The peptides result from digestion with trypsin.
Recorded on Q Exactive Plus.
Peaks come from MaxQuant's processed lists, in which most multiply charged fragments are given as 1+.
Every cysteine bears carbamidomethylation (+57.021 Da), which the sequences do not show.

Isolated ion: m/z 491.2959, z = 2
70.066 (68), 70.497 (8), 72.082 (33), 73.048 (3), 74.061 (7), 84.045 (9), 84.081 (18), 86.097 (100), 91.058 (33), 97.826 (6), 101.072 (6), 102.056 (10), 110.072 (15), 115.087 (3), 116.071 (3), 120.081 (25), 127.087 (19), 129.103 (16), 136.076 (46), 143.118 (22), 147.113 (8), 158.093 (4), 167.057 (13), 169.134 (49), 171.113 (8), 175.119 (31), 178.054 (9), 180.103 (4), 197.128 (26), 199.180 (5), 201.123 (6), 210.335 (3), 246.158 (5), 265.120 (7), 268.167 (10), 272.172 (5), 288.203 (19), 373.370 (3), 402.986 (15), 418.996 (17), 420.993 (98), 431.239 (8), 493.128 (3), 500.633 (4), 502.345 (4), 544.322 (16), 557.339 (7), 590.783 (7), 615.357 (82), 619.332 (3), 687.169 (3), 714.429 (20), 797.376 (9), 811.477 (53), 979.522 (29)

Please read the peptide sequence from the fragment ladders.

The precursor is at m/z 491.2959, its charge is 2+, and its neutral mass is 980.577 Da.

y ladder as read from the C-terminus, with water plus a proton (19.018) as the base:
y1 175.119: +156.101 = R
y2 246.158: +71.039 = A
y4 431.239: +185.081 = a gap consistent with A + N, or G + Q
y5 544.322: +113.083 = L/I
y6 615.357: +71.035 = A
y7 714.429: +99.072 = V
y8 811.477: +97.048 = P
From the last y ion up to MH+: 170.11 = a gap consistent with A + V, or G + L/I

b ions, from the N-terminus, starting at a proton (1.007):
b2 171.113: +170.106 = a gap consistent with A + V, or G + L/I
b3 268.167: +97.054 = P

From these steps alone: [170.106 Da]PVAL[185.081 Da]AR. L stands for leucine or isoleucine, which have the same mass.

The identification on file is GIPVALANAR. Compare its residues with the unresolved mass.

170.106 = GI (calculated 170.106)
185.081 = AN (calculated 185.080)
Its calculated mass is 980.577 Da, and the precursor gives 980.577.

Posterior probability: 0.99
Matched peaks: immonium P 70.066 | immonium V 72.082 | immonium L/I 86.097 | a2 143.118 | y1-NH3 158.093 | internal PV-CO 169.134 | b2 171.113 | y1 175.119 | internal PV 197.128 | y2 246.158 | b3 268.167 | y4 431.239 | y5 544.322 | y6 615.357 | y7 714.429 | y8 811.477